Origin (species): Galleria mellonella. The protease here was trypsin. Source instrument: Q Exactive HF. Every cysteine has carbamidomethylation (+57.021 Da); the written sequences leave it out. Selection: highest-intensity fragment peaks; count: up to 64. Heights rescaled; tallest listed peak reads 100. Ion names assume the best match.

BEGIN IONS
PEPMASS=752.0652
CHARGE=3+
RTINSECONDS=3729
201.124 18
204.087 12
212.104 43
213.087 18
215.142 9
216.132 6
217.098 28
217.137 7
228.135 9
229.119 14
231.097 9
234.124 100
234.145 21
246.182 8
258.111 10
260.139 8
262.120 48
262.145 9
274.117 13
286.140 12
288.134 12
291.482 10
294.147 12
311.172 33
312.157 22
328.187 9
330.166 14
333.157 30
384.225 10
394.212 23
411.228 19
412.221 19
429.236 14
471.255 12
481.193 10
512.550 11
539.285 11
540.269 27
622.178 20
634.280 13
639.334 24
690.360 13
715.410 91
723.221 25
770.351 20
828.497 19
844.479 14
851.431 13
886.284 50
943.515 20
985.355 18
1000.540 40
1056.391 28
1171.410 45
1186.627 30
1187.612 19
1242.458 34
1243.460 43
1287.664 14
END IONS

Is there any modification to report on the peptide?
None to report.

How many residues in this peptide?
Its length is 21 residues.

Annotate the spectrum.
213.087 is b2-H2O, 228.135 is int(IGG), 231.097 is b2, 246.182 is y2, 286.140 is int(GDI), 311.172 is int(VPN), 312.157 is b3-H2O, 328.187 is int(VVE), 330.166 is b3, 411.228 is b4-H2O, 412.221 is int(PNVT), 429.236 is b4, 471.255 is y4-NH3, 540.269 is b5-H2O, 639.334 is b6-H2O, 715.410 is y7, 828.497 is y8, 851.431 is b8-NH3, 943.515 is y9, 1000.540 is y10, 1186.627 is y11, 1287.664 is y12

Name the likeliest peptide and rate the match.
ETVVEVPNVTWGDIGGLQNVK
Probability: 0.99

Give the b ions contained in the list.
b2, b3 and b4.

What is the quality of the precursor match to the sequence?
Error +4.3 ppm vs. calculated m/z 752.0620.

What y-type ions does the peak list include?
y2, y7, y8, y9, y10, y11 and y12.

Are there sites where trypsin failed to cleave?
No.